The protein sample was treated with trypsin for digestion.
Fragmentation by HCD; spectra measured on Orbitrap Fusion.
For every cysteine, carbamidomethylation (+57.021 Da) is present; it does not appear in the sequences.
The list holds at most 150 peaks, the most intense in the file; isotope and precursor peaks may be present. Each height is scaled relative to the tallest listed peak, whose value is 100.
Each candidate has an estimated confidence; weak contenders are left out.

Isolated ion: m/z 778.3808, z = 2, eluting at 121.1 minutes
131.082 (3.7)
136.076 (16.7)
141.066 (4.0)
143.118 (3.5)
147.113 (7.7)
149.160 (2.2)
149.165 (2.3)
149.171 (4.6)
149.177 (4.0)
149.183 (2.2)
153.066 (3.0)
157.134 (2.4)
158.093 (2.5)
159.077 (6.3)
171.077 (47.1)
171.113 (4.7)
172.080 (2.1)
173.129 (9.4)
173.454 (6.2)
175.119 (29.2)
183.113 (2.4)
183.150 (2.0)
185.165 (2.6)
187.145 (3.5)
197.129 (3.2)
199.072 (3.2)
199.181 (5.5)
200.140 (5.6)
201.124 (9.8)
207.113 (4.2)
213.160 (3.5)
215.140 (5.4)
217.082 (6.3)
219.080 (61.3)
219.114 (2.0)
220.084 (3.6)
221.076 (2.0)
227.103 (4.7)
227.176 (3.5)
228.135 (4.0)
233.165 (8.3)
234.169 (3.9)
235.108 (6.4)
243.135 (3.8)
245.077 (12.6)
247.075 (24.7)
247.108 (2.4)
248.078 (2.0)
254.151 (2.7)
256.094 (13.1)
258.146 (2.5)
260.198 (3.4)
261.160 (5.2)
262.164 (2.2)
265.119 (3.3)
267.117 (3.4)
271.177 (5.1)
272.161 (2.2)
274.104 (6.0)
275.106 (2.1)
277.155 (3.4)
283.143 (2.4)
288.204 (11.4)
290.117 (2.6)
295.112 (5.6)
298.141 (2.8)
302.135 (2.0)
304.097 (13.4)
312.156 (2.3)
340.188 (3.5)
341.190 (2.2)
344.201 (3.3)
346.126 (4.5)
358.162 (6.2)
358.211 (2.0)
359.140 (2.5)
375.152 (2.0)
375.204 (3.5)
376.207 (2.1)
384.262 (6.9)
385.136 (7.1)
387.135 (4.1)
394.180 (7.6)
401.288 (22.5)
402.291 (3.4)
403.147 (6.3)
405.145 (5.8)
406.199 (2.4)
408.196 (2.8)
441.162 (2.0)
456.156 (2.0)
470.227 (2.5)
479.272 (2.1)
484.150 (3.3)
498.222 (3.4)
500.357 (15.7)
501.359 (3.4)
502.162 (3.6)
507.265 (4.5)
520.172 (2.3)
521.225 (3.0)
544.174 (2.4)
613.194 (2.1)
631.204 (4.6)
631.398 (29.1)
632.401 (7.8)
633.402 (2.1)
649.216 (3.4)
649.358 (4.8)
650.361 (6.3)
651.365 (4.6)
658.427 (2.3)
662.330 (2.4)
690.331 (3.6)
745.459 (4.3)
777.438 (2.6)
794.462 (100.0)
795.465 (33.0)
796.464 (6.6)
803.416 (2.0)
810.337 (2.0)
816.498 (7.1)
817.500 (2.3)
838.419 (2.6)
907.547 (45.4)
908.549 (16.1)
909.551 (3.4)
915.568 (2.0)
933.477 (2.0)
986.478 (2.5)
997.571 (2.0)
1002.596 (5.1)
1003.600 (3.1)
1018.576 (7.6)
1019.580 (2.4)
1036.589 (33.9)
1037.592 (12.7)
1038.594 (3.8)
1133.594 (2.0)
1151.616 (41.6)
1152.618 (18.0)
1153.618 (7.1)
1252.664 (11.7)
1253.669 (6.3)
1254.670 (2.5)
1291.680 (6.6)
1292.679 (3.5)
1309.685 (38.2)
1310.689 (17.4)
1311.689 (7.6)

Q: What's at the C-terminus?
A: R = arginine.

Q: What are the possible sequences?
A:
* DMGTDEIYMVLIR | 99%

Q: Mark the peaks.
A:
- 131.082: int(GT-CO)
- 136.076: immonium Y
- 141.066: int(GT-H2O)
- 158.093: y_1-NH3
- 159.077: int(GT)
- 175.119: y_1
- 185.165: int(VL-CO)
- 199.072: int(TD-H2O)
- 199.181: int(LI-CO)
- 213.160: int(VL)
- 215.140: int(EI-CO)
- 217.082: int(TD)
- 219.080: a_2
- 220.084: a_2 M+1
- 227.176: int(LI)
- 243.135: int(EI)
- 245.077: int(DE)
- 247.075: b_2
- 248.078: b_2 M+1
- 256.094: int(GTD-H2O)
- 267.117: int(YM-CO)
- 271.177: y_2-NH3
- 274.104: int(GTD)
- 275.106: int(GTD) M+1
- 277.155: int(IY)
- 288.204: y_2
- 290.117: int(MGT)
- 295.112: int(YM)
- 304.097: b_3
- 344.201: int(MVL)
- 346.126: int(TDE)
- 358.162: int(DEI)
- 384.262: y_3-NH3
- 387.135: b_4-H2O
- 394.180: int(YMV)
- 401.288: y_3
- 402.291: y_3 M+1
- 403.147: int(GTDE)
- 405.145: b_4
- 406.199: int(EIY)
- 408.196: int(IYM)
- 500.357: y_4
- 501.359: y_4 M+1
- 502.162: b_5-H2O
- 507.265: int(IYMV)
- 520.172: b_5
- 521.225: int(DEIY)
- 631.204: b_6-H2O
- 631.398: y_5
- 632.401: y_5 M+1
- 633.402: y_5 M+2
- 649.216: b_6
- 794.462: y_6
- 795.465: y_6 M+1
- 796.464: y_6 M+2
- 907.547: y_7
- 908.549: y_7 M+1
- 909.551: y_7 M+2
- 1018.576: y_8-H2O
- 1019.580: y_8-H2O M+1
- 1036.589: y_8
- 1037.592: y_8 M+1
- 1038.594: y_8 M+2
- 1151.616: y_9
- 1152.618: y_9 M+1
- 1153.618: y_9 M+2
- 1252.664: y_10
- 1253.669: y_10 M+1
- 1254.670: y_10 M+2
- 1291.680: y_11-H2O
- 1292.679: y_11-H2O M+1
- 1309.685: y_11
- 1310.689: y_11 M+1
- 1311.689: y_11 M+2

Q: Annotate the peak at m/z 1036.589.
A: At m/z 1036.589: y_8, corresponding to the last 8 residues (EIYMVLIR), charge 1+.

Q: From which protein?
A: Proline--tRNA ligase (proS, Q8RIE2), residues 284 to 296.